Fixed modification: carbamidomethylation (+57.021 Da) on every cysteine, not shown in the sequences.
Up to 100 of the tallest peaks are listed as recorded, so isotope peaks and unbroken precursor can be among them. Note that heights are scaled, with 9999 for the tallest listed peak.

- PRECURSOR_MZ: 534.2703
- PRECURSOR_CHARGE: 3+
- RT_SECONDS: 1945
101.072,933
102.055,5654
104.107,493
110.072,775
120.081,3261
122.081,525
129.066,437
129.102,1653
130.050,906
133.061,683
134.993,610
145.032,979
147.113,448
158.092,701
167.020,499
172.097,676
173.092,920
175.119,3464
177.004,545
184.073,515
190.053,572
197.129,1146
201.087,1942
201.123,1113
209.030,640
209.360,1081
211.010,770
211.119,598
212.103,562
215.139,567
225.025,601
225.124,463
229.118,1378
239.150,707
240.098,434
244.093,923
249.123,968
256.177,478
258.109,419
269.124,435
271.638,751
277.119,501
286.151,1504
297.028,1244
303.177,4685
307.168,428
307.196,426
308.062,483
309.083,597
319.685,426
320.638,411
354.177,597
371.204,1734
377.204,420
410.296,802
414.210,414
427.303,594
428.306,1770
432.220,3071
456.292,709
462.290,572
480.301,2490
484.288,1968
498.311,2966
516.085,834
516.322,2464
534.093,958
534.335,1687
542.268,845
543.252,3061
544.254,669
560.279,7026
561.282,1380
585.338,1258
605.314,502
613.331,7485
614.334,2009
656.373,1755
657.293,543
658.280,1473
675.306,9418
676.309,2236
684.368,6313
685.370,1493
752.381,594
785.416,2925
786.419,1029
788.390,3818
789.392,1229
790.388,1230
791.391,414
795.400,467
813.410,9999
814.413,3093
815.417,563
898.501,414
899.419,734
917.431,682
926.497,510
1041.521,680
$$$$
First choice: VRDLEAELDQEQR
P(correct): 99%
Modified residues: none
Theoretical neutral mass: 1599.7853 Da
Error: +2.4 ppm
Share of listed intensity explained: 73%
Backbone bonds with an ion: 11 of 12
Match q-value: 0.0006
Observed mass: 1599.789 Da
Order not fixed by the main ion series: V1-R2
Fragment annotation: 813.410 b7, 675.306 y5, 613.331 b5, 560.279 y4, 684.368 b6, 102.055 imm E, 303.177 y2, 788.390 y6, 175.119 y1, 120.081 b2-NH3(2+), 814.413 b7 isotope, 432.220 y3, 543.252 y4-NH3, 785.416 a7, 676.309 y5 isotope, 614.334 b5 isotope, 484.288 b4, 201.087 int(EA), 656.373 a6, 371.204 b3, 286.151 y2-NH3, 685.370 b6 isotope, 658.280 y5-NH3, 561.282 y4 isotope, 229.118 int(DL), 585.338 a5, 789.392 y6 isotope, 201.123 int(DL-CO), 786.419 a7 isotope, 101.072 imm Q, 244.093 int(DQ), 173.092 int(EA-CO), 542.268 y4-H2O, 271.638 y4-H2O(2+), 899.419 y7-H2O, 456.292 a4, 239.150 b2-NH3, 158.092 y1-NH3, 917.431 y7, 1041.521 b9, 544.254 y4-NH3 isotope, 354.177 b3-NH3, 815.417 b7 2nd isotope, 657.293 y5-H2O, 926.497 b8, 256.177 b2, 795.400 b7-H2O, 240.098 int(QE-H2O), 307.168 b5(2+), 258.109 int(QE), 414.210 y3-H2O, 898.501 a8

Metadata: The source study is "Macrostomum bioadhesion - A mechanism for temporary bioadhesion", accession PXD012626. Organism: Macrostomum lignano. The study identifies the proteins behind temporary adhesion in the flatworm Macrostomum lignano. Adhesive footprints from intact and tail-amputated worms, deglycosylated tail tissue, and lectin PNA pull-downs with blocked-lectin controls were analysed by LC-MS/MS after digestion with different proteases. Conditions of this sample: strain: DV1. Enzyme used for proteolysis: trypsin. Instrument = Q Exactive; fragmentation = HCD.